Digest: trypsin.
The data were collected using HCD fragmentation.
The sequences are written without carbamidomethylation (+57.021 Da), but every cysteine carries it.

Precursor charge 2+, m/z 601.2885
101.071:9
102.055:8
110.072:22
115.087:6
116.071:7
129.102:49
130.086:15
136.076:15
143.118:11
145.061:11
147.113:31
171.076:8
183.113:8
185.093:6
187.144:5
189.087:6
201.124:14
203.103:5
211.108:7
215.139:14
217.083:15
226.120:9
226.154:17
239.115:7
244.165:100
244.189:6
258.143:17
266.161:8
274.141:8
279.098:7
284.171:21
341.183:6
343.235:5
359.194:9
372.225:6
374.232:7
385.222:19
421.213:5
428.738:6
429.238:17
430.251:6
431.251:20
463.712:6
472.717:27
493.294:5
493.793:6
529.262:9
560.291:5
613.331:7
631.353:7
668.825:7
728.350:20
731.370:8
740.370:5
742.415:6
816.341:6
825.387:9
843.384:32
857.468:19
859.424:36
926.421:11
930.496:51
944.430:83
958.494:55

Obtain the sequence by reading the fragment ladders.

A precursor at m/z 601.2885 with charge 2+ means a neutral mass of 1200.562 Da.

y series, C-terminal end first, starting from the mass of water plus a proton (19.018):
y1 147.113: +128.095 = K
y2 284.171: +137.058 = H
y3 385.222: +101.051 = T
y5 613.331: +228.109 = a gap consistent with D + L/I, or E + V, or M + P
y6 728.350: +115.019 = D
y7 843.384: +115.034 = D
y8 944.430: +101.046 = T
Whole peptide (MH+) minus the last y ion: 257.14 = a gap consistent with E + K, or R + T

b series, read from the N-terminus, beginning at a proton (1.007):
b2 145.061: +144.054 = a gap consistent with G + S
b3 258.143: +113.082 = L/I
b4 359.194: +101.051 = T

Putting the steps together: (144.054 Da)LTDD(228.109 Da)THK. This is not a full sequence. Mass does not tell L from I, so L stands for either.

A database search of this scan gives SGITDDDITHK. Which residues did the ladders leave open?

SG weighs 144.053, for the gap of 144.054.
DI weighs 228.111, for the gap of 228.109.
Its calculated mass is 1200.562 Da, and the precursor gives 1200.562.

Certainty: 99%
Explained peaks: 110.072 [imm(H)], 129.102 [y1-H2O], 130.086 [y1-NH3], 145.061 [b2], 147.113 [y1], 258.143 [b3], 266.161 [y2-H2O], 284.171 [y2], 341.183 [b4-H2O], 359.194 [b4], 385.222 [y3], 463.712 [y8-H2O^2+], 472.717 [y8^2+], 529.262 [y9^2+], 613.331 [y5], 728.350 [y6], 843.384 [y7], 926.421 [y8-H2O], 944.430 [y8]